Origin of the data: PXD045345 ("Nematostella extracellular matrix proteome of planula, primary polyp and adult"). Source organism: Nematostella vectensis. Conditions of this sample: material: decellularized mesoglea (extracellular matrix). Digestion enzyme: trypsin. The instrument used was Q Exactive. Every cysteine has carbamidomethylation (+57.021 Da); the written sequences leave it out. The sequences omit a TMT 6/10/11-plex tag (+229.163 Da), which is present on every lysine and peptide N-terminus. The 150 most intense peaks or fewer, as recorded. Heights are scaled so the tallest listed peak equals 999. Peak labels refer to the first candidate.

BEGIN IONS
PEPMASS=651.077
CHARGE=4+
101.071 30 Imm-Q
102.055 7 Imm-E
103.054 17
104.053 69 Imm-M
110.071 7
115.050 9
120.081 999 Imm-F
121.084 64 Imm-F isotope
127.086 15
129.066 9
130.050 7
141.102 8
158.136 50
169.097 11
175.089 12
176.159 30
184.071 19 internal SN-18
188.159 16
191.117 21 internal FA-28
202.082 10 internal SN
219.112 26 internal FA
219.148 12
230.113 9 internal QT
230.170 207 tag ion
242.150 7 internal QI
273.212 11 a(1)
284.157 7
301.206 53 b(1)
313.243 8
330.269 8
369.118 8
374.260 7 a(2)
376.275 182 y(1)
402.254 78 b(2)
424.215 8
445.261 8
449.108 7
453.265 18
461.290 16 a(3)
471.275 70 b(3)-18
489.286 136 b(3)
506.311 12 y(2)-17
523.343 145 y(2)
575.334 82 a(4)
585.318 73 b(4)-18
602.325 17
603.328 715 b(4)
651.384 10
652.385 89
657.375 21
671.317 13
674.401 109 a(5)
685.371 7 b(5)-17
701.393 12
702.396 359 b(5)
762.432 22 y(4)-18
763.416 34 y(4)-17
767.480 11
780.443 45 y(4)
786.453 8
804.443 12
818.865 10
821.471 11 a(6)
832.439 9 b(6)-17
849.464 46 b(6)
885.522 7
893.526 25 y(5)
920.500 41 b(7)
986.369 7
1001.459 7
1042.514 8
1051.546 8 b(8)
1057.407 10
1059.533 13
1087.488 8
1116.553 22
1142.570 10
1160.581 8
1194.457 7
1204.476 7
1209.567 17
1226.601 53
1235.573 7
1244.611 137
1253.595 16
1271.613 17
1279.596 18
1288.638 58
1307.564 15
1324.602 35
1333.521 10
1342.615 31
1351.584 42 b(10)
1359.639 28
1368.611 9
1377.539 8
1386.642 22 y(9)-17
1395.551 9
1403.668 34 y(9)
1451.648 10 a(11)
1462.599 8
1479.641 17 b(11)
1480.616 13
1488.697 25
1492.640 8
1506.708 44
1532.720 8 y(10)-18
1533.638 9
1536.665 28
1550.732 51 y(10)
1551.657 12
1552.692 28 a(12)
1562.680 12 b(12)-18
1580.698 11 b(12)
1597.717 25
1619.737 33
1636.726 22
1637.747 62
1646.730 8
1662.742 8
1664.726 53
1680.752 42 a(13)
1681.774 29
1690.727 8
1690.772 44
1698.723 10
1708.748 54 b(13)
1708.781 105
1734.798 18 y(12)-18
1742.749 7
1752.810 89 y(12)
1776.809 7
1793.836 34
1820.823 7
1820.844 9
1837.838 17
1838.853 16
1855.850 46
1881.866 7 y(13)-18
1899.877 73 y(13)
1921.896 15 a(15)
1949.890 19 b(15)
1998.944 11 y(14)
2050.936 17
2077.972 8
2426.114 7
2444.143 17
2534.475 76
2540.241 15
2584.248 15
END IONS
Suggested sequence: ATSNVFAMFDQTQIQEFK with a potassium ion in place of a proton (+37.956 Da) (unlocalised)
P(correct): 90%